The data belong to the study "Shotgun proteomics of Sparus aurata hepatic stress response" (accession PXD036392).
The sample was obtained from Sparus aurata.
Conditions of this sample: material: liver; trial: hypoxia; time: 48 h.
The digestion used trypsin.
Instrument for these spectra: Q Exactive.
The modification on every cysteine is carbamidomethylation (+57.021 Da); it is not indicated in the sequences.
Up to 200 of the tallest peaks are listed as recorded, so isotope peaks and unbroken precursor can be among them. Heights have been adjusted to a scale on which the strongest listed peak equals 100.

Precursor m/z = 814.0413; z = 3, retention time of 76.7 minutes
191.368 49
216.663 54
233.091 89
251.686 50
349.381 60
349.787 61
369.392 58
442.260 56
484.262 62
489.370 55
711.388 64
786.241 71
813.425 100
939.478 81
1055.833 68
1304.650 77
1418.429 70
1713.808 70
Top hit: YNSMSDSTHLFAFNNVQHATR - toss-up
Observed mass: 2439.102 Da
Peak annotations: y4 = 484.262, y6 = 711.388, y8 = 939.478, y11 = 1304.650